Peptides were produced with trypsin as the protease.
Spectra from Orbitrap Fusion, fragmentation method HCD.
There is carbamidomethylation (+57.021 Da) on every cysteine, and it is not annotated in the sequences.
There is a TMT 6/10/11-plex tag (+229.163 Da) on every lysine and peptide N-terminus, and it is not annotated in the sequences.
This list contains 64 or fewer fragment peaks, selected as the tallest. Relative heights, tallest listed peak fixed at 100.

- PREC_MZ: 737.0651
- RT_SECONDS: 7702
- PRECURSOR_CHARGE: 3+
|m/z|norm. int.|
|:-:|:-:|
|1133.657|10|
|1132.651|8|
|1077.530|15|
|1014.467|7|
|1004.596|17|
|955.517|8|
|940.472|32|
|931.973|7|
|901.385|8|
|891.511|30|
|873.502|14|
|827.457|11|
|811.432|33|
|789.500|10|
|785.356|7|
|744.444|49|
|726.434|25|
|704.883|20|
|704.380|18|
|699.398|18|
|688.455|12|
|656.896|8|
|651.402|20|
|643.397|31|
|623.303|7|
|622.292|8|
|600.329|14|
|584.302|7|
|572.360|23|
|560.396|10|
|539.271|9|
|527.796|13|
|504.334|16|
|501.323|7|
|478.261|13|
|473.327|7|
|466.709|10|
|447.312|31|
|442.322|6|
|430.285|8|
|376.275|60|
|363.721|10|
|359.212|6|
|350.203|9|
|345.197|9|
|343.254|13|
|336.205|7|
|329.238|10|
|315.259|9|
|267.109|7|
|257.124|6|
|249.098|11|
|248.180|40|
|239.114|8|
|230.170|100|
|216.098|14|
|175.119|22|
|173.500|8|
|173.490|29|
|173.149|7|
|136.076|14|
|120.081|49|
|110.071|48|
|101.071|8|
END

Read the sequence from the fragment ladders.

Converting the precursor at m/z 737.0651 (3+) to neutral mass gives 2208.173 Da.

y series (read from the C-terminus; start 19.018, water plus a proton):
y1 376.275: +357.257 = K(+229.16)
y2 504.334: +128.059 = Q
y3 651.402: +147.068 = F
y4 811.432: +160.030 = C(+57.02)
y5 940.472: +129.040 = E
y6 1077.530: +137.058 = H
Gap from the last y ion to MH+: 1131.65 = residues not identified by this step

b ions read from the N-terminal end; the starting point is a proton (1.007):
b1 343.254: +342.247 = L/I with the terminal +229.16
b2 430.285: +87.031 = S
b3 501.323: +71.038 = A
b4 572.360: +71.037 = A
b5 643.397: +71.037 = A
b6 744.444: +101.047 = T
b7 891.511: +147.067 = F
b8 1004.596: +113.085 = L/I
b9 1132.651: +128.055 = Q

The peptide that matches is ISAAATFIQHECFQK, with a calculated mass of 2208.177 Da. These steps cannot tell L from I.

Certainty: confident
Fragment assignments:
mz,ion
376.275,y1+
504.334,y2+
651.402,y3+
811.432,y4+
940.472,y5+
1077.530,y6+
539.271,y6++
343.254,b1+
430.285,b2+
501.323,b3+
572.360,b4+
643.397,b5+
744.444,b6+
891.511,b7+
1004.596,b8+
1132.651,b9+
726.434,b6-H2O+
873.502,b7-H2O+
315.259,a1+
473.327,a3+
239.114,int. HE-CO
249.098,int. HE-H2O
267.109,int. HE
101.071,imm(Q)
110.071,imm(H)
120.081,imm(F)
230.170,cleaved tag
1133.657,b9+ isotope